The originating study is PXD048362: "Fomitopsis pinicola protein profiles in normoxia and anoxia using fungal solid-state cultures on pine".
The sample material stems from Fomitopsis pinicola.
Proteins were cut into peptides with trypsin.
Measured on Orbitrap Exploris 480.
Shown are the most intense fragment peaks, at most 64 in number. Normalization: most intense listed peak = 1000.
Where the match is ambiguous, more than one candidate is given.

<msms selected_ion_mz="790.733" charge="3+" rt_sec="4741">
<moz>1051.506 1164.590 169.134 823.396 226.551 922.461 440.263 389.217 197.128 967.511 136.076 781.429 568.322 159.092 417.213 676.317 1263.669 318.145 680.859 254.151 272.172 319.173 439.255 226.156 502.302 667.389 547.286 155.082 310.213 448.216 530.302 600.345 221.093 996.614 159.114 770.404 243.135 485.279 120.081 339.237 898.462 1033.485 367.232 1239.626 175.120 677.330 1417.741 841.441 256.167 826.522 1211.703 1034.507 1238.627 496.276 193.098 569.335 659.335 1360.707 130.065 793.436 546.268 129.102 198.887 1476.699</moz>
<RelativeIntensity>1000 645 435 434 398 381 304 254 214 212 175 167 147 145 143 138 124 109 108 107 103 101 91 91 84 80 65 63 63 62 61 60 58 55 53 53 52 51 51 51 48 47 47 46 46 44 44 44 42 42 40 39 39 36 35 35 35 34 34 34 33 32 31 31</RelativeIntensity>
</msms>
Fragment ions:
  175.120 y1+
  272.172 y2+
  440.263 y4+
  568.322 y5+
  667.389 y6+
  781.429 y7+
  967.511 y8+
  1238.627 y11+
  256.167 b3+
  770.404 b8+
  841.441 b9+
  898.462 b10+
  1164.590 y10-NH3+
  136.076 imm. Y
  159.092 imm. W
  1239.626 y11+ M+1
Hits:
1. AALESGQLAGYAGDVWNVQPAPR (confidence 99%)
Mods: none
Matched intensity: 29%
Protein match: Formate dehydrogenase (FOMPIDRAFT_1168917, S8F027)
Residues: 267-289
Measured neutral mass: 2369.177 Da
Probable co-eluting peptide: YGPVIEVFEVEGSR [z=2] - b2+ 221.093, b3+ 318.145, y3+ 319.173, b4+ 417.213, y4+ 448.216, b5+ 530.302, y5+ 547.286, y7+ 823.396, y8+ 922.461, y9+ 1051.506, y12+ 1360.707, y13+ 1417.741